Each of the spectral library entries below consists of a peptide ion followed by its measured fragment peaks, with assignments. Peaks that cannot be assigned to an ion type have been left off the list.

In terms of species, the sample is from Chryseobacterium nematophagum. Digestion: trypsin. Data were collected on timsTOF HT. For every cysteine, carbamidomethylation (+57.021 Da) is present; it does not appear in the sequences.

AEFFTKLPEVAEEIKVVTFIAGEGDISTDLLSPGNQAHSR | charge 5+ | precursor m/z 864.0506
495.224, 7 b4+
596.278, 13 b5+
681.843, 9 b12++
764.758, 8 b20+++
837.445, 19 b7+
855.927, 21 y16++
866.425, 80 y8+
948.949, 8 y18++
949.454, 11 y18++ isotope
953.454, 63 y9+
1007.551, 26 b18-H2O++
1016.566, 8 b18++
1066.536, 14 y10+
1146.625, 24 b20++
1162.617, 11 b10+
1179.619, 11 y11+
1294.642, 15 y12+
1395.685, 12 y13+
1482.731, 83 y14+
1491.751, 16 b13+
1595.813, 29 y15+
1767.871, 74 y17+
1931.057, 22 b17+
1953.925, 91 y19+
2014.097, 56 b18-H2O+
2024.971, 98 y20+
2151.180, 8 a19+
2161.164, 50 b19-H2O+
2179.177, 100 b19+
2721.392, 30 b25+
Confidence: almost certain, 99%

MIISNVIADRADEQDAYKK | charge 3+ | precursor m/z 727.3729
217.136, 2 a2+
245.132, 3 b2+
275.206, 1 y2+
358.218, 1 b3+
438.270, 1 y3+
509.309, 2 y4+
624.339, 1 y5+
658.359, 3 b6+
752.393, 1 y6+
761.883, 8 y13++
1223.605, 3 y10+
1338.634, 3 y11+
1409.668, 10 y12+
1621.833, 6 y14+
1735.866, 14 y15+
1804.878, 8 y16-H2O+
1805.856, 3 y16-NH3+
1822.899, 53 y16+
1917.959, 8 y17-H2O+
1935.982, 100 y17+
2031.053, 2 y18-H2O+
2049.069, 20 y18+
Confidence: almost certain, 99%